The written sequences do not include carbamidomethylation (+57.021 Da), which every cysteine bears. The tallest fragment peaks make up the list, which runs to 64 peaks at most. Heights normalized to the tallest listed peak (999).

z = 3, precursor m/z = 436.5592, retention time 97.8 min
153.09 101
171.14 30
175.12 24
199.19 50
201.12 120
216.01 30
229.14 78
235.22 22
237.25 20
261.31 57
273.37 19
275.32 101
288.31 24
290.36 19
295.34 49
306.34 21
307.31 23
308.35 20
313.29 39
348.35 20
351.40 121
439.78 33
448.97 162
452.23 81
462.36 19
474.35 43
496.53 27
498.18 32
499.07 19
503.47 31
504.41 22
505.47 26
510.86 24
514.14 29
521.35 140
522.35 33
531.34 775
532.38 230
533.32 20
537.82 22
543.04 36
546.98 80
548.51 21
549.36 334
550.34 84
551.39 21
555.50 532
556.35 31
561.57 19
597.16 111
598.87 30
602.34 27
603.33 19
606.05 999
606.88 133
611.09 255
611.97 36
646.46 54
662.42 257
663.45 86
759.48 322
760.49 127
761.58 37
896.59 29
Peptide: PTNVHPMGWLR (high)
Monoisotopic mass: 1306.6605 Da; Error: -3.6 ppm; Intensity explained: 67%; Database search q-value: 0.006; Measured neutral mass: 1306.656 Da; Termini: one end was not made by the enzyme; Order not shown by the fragments: none
Identified fragments: y10++ (606.05) | y4+ (531.34) | y9++ (555.50) | b5+ (549.36) | y6+ (759.48) | y5+ (662.42) | y4+ iso1 (532.38) | y7++ (448.97) | y6+ iso1 (760.49) | b5++ (275.32) | y5+ iso1 (663.45) | b5+ iso1 (550.34) | b6+ (646.46) | b2+ (199.19) | y3+ (474.35) | b3+ (313.29) | a2+ (171.14) | y7+ (896.59) | y1+ (175.12) | y2+ (288.31) | b9++ (510.86)

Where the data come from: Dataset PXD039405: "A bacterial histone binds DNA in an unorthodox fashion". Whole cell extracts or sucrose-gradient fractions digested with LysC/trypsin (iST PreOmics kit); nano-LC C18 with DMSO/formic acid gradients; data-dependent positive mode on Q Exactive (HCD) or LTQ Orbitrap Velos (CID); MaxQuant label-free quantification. Sample conditions: organism: Bdellovibrio bacteriovorus; material: cells; extract: sucrose gradient top fraction (soluble cytosolic proteins); method: LTQ Orbitrap Velos, CID, 120 min stepped gradient. Cleaved with trypsin. Frag. method: CID. Fragment tolerance: 0.5 m/z.